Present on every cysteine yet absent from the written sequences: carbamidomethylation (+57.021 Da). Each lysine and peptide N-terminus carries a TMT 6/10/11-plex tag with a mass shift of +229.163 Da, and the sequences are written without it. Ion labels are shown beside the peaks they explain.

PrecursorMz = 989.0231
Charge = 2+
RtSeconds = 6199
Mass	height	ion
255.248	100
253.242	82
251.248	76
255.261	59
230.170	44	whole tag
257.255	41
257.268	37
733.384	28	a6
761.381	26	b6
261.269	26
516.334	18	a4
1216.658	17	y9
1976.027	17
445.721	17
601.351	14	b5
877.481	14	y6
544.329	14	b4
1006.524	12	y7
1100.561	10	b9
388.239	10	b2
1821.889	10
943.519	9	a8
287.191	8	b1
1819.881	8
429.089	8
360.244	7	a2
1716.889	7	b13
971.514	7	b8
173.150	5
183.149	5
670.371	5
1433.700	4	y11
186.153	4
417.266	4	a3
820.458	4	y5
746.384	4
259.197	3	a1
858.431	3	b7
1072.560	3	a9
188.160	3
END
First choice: GTGVGCPIEGSKDEL [99%]
Modified residues: only the fixed ones
Mass error: +1.3 ppm
Bond coverage: 10 of 14
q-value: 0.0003
Source protein: Mitochondrial peptide methionine sulfoxide reductase (A0A3Q2FXK9)
Residues: 236-250
Measured neutral mass: 1976.032 Da
Order not shown by the fragments: G3-V4, S11-D13, E14-L15

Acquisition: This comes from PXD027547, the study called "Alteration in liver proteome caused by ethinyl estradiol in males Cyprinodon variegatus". Material from Cyprinodon variegatus was analysed. Sample details: run type: fraction series; material: liver; sex: male; TMT mix: 5 ethinyl estradiol 100 ng/L pools and 5 solvent control (DMSO) pools; time: 7 days exposure. enzyme=trypsin. What were the spectra measured on? LTQ Orbitrap Elite.